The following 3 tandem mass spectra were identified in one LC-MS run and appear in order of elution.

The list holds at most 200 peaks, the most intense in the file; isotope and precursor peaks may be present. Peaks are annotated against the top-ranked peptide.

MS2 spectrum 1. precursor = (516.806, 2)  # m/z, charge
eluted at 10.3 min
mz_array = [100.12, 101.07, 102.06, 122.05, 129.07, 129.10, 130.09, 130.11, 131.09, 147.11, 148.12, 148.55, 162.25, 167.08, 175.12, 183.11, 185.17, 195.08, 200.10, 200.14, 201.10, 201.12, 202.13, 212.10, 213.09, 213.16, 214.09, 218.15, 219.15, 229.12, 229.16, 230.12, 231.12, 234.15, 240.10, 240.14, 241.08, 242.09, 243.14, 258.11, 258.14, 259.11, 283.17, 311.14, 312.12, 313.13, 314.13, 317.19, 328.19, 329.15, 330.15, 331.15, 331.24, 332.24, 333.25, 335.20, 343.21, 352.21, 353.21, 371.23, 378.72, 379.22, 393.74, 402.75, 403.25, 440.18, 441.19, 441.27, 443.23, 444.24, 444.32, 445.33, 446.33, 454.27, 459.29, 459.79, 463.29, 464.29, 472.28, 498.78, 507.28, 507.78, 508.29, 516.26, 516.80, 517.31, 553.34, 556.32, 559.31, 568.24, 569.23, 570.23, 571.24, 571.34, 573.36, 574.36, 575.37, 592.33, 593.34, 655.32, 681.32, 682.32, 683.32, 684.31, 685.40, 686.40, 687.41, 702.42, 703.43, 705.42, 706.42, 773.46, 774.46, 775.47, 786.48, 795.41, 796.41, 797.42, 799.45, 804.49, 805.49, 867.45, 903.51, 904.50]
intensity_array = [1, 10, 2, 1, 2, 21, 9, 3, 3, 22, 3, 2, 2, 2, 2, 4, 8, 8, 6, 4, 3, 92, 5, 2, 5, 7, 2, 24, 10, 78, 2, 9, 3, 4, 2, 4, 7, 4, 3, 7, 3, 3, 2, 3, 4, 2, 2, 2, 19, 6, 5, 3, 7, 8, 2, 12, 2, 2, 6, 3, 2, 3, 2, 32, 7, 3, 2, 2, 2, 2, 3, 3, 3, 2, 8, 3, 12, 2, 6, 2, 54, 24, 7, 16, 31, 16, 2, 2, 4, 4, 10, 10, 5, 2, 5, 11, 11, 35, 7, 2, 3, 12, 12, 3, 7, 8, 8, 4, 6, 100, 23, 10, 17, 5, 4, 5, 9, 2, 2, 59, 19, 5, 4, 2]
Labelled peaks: y1 147.11; y2 234.15; y3 335.20; y4 463.29; y5 592.33; y6 705.42; y6^2+ 353.21; y7 804.49; y7^2+ 402.75; y8^2+ 459.29; b2 229.12; b3 328.19; b4 441.27; b7 799.45; y1-H2O 129.10; y1-NH3 130.09; y3-H2O 317.19; y7-H2O 786.48; y7-H2O^2+ 393.74; a2 201.12; precursor^2+ 516.80; internal LV-CO 185.17; internal LV 213.16; internal EK-H2O 240.14; internal LE 243.14; internal EK 258.14; internal LEKT 472.28; immonium E 102.06; y1-H2O isotope 130.11; y1-NH3 isotope 131.09; y1 isotope 148.12; a2 isotope 202.13; y7^2+ isotope 403.25; y8^2+ isotope 459.79; precursor^2+ isotope 517.31; y5 isotope 593.34; y6 isotope 706.42; y7 isotope 805.49
First choice: DLVLEKTSK (99%)
Modified residues: none
Calculated mass: 1031.5863 Da
Share of listed intensity explained: 57%
Bond coverage: 8 of 8
Looks chimeric with: QEAQEIIAK (2+, m/z 515.28): y2 218.15; b2 258.11; b3 329.15; y3 331.24; y4 444.32; y5 573.36

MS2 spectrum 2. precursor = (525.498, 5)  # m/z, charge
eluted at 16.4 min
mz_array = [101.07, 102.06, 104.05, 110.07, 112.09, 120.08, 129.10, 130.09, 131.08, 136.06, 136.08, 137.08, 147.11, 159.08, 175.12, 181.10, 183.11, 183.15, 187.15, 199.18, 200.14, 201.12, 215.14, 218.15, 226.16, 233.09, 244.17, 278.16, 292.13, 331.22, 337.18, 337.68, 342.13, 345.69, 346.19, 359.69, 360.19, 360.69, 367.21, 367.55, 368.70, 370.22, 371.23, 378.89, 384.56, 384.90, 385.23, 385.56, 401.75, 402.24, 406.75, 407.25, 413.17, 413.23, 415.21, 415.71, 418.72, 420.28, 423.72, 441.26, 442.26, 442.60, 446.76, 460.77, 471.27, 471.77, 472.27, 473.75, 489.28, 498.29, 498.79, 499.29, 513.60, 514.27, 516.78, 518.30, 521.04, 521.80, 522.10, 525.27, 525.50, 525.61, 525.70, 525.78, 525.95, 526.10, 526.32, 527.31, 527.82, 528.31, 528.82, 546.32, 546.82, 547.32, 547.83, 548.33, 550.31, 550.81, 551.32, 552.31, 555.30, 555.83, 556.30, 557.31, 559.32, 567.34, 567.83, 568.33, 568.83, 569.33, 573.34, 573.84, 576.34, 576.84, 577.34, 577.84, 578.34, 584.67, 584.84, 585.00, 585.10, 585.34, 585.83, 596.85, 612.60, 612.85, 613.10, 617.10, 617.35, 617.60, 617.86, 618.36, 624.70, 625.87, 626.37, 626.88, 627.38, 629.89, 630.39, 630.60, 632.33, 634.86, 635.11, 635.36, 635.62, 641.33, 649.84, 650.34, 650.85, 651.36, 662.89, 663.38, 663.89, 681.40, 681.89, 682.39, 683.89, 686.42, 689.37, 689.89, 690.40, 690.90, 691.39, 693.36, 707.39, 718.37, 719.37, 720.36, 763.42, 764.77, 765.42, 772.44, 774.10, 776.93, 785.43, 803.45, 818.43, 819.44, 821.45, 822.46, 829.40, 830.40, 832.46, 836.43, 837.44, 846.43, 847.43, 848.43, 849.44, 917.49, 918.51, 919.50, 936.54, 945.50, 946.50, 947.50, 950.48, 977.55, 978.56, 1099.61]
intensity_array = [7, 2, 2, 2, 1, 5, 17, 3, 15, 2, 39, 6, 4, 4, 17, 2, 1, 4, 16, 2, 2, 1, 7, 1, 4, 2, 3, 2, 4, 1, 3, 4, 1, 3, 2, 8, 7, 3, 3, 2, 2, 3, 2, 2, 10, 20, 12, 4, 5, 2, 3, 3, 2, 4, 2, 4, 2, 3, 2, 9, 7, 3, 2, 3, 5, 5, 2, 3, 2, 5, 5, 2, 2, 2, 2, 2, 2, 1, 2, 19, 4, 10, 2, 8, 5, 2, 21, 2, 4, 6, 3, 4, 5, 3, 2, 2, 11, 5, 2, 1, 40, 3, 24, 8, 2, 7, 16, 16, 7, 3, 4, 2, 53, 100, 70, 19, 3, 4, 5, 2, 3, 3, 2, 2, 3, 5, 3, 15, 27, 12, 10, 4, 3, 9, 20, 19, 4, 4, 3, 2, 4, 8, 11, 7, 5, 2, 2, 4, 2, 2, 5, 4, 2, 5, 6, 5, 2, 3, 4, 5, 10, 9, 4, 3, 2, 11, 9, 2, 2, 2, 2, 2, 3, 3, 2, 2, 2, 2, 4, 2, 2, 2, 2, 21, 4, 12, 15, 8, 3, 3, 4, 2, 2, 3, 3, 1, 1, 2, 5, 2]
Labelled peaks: y1 147.11; y2 218.15; y7^2+ 401.75; y10 1099.61; y10^2+ 550.31; y10^3+ 367.21; y12^2+ 662.89; y14^2+ 776.93; y14^3+ 518.30; y16^3+ 584.67; b2 159.08; b11^2+ 585.83; b12^2+ 650.34; y1-H2O 129.10; y1-NH3 130.09; y2-H2O 200.14; y2-NH3 201.12; a2 131.08; precursor-NH3^5+ 522.10; precursor^5+ 525.50; immonium E 102.06; immonium R-NH3 112.09; y10^3+ isotope 367.55; y7^2+ isotope 402.24; y10^2+ isotope 550.81; y10^2+ 2nd isotope 551.32; b12^2+ isotope 650.85; y12^2+ isotope 663.38
First choice: SAEVRESIAKVEPKPAEVRESIAK (90%)
Modified residues: none
Calculated mass: 2622.4341 Da
Share of listed intensity explained: 9%
Bond coverage: 9 of 23
Looks chimeric with: RVGGANYQVPIEVRPERR (4+, m/z 524.80): y1 175.12; y2 331.22; b4 370.22; b5 441.26; b6 555.30; b7 718.37; b8 846.43; b9 945.50

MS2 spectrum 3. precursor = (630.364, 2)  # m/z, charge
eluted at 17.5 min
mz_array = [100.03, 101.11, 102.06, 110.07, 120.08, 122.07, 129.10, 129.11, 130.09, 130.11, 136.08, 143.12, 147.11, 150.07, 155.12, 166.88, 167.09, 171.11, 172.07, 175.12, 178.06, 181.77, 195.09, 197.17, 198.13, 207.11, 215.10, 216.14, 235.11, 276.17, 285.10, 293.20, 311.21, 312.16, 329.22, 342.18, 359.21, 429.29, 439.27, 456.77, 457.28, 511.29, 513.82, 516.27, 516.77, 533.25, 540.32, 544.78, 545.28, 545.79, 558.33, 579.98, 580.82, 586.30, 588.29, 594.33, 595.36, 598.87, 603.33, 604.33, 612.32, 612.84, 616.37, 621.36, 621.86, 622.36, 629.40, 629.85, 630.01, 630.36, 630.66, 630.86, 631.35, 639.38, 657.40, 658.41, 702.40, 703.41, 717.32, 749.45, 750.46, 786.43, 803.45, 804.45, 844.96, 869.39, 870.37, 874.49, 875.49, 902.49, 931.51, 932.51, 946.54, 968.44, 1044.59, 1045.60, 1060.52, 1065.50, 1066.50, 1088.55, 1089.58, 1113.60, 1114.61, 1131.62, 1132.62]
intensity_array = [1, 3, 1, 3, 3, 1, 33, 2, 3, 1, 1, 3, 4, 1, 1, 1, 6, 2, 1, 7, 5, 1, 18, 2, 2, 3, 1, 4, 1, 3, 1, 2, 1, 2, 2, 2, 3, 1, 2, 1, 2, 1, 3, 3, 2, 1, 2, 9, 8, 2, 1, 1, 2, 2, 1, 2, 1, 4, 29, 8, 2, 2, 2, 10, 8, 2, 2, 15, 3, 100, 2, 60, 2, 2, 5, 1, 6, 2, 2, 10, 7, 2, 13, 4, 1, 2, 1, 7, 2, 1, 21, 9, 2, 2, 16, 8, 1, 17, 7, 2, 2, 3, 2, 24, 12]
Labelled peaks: y1 175.12; y3 359.21; y5 603.33; y6 702.40; y7 803.45; y8 874.49; y9 931.51; y10 1044.59; y11 1131.62; b2 216.14; b3 329.22; b5 457.28; b6 558.33; b7 657.40; y3-NH3 342.18; y5-NH3 586.30; y7-NH3 786.43; y11-H2O 1113.60; b2-H2O 198.13; b3-H2O 311.21; b5-H2O 439.27; b6-H2O 540.32; b7-H2O 639.38; a1 101.11; a7 629.40; precursor-H2O^2+ 621.36; internal LG-CO 143.12; internal LG 171.11; immonium F 120.08; immonium R 129.11; y5 isotope 604.33; precursor-H2O^2+ isotope 621.86; y7 isotope 804.45; y8 isotope 875.49; y9 isotope 932.51; y10 isotope 1045.60; y11-H2O isotope 1114.61; y11 isotope 1132.62
First choice: KSLGATVPFPSR (99%)
Modified residues: none
Calculated mass: 1258.7034 Da
Share of listed intensity explained: 38%
Bond coverage: 9 of 11

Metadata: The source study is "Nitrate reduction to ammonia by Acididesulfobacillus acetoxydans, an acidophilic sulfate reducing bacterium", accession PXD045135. organism=Acididesulfobacillus acetoxydans. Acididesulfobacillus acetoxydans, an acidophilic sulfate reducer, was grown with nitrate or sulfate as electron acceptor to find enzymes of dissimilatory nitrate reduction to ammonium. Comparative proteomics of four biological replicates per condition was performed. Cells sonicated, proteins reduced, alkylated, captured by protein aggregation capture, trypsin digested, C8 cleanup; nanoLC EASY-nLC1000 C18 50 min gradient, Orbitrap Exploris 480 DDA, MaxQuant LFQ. Experimental condition: strain: DSM 29876; material: cells; medium: anoxic basal medium with glycerol and yeast extract; time: mid-exponential phase; treatment: sulfate as electron acceptor (20 mM sulfate). Peptides were produced with trypsin as the protease. Spectra from Orbitrap Exploris 480, fragmentation method HCD.